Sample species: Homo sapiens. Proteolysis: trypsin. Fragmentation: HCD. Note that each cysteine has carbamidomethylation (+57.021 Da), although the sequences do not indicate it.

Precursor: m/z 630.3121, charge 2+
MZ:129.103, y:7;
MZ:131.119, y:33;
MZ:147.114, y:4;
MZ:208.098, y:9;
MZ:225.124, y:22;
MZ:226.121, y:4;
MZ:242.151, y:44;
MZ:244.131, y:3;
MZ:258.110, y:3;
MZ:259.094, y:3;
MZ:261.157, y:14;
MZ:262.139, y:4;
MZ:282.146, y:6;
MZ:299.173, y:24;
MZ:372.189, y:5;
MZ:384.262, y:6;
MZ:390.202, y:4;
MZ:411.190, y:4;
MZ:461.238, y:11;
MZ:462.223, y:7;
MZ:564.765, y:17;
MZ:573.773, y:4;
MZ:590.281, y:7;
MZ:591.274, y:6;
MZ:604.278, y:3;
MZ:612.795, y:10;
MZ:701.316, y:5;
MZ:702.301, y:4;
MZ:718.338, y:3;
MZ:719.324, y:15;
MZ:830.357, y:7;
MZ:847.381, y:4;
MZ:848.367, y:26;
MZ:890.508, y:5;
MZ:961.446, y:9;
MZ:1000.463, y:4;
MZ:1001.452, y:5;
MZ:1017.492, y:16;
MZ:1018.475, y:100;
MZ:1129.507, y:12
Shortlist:
1) LQGLEQ[Deamidated]EAENK	0.98
Modified residues: deamidation on Q6
Elemental formula: C52H86N14O22
Calculated monoisotopic mass: 1258.6041 Da
Source protein: Cingulin (CGN, Q9P2M7)
Location: 943-953
Taxon: Homo sapiens
Precursor neutral mass: 1258.610 Da
Ion assignments:
147.114: y1
261.157: y2
390.202: y3
461.238: y4
590.281: y5
719.324: y6
848.367: y7
961.446: y8
1018.475: y9
573.773: y10++
242.151: b2
299.173: b3
129.103: y1-H2O
244.131: y2-NH3
372.189: y3-H2O
701.316: y6-H2O
702.301: y6-NH3
830.357: y7-H2O
1000.463: y9-H2O
1001.452: y9-NH3
1129.507: y10-NH3
564.765: y10-H2O++
225.124: b2-NH3
282.146: b3-NH3
259.094: internal EQ[Deamidated]